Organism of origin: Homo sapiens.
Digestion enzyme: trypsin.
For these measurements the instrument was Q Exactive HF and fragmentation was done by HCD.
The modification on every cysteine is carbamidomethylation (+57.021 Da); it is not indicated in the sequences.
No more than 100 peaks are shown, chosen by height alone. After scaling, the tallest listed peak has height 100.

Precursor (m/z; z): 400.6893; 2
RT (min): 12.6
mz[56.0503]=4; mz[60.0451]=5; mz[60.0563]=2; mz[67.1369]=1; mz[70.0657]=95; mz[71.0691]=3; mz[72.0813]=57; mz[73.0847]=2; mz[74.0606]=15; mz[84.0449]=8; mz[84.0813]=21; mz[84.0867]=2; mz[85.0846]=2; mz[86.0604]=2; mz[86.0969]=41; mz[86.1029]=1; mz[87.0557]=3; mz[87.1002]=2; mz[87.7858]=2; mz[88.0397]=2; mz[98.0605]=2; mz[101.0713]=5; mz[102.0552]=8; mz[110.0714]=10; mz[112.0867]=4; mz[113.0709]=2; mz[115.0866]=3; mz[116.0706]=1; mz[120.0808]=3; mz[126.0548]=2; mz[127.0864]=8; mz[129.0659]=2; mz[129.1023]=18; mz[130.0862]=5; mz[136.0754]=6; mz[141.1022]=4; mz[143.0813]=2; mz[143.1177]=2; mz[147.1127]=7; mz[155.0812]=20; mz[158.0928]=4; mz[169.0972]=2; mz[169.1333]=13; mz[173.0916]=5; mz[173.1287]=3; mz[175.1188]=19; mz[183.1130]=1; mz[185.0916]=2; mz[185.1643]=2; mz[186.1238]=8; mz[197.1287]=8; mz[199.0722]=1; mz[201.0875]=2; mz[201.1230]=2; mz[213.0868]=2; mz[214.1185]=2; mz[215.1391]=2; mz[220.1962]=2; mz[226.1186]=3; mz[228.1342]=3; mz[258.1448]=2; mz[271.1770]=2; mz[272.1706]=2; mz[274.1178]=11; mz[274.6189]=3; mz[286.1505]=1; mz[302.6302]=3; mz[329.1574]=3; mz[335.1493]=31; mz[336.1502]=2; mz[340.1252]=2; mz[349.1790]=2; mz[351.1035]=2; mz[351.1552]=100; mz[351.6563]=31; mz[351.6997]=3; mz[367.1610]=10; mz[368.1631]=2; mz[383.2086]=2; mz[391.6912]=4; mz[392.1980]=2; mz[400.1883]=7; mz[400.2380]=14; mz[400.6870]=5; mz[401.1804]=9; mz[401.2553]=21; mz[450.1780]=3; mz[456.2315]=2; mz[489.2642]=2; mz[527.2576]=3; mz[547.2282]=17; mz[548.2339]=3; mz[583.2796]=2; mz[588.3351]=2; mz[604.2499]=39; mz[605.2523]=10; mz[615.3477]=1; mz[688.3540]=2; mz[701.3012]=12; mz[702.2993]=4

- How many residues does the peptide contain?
  Residue count: 7.

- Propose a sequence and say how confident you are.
  VPGPDCR
Reliability: 99%

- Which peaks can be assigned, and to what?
  imm(P) = 70.07, imm(P)+i = 71.07, imm(V) = 72.08, imm(V)+i = 73.08, imm(D) = 88.04, imm(R-17) = 112.09, internal PG-28 = 127.09, internal PG = 155.08, y(1)-17 = 158.09, a(2) = 169.13, y(1) = 175.12, internal PD-28 = 185.09, b(2) = 197.13, internal PD = 213.09, y(4)(2+) = 274.12, y(4)(2+)+i = 274.62, y(5)(2+) = 302.63, y(2) = 335.15, y(2)+i = 336.15, y(6)(2+) = 351.16, y(6)(2+)+i = 351.66, internal PGPD = 367.16, internal PGPD+i = 368.16, precursor(2+) = 400.69, y(3) = 450.18, y(4) = 547.23, y(4)+i = 548.23, y(5) = 604.25, y(5)+i = 605.25, y(6) = 701.30, y(6)+i = 702.30

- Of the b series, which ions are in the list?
  b2.

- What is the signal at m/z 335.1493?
  That peak, m/z 335.1493, is y(2): the last 2 residues (CR), charge 1+.

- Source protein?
  Fascin (FSCN1, Q16658), residues 84 to 90.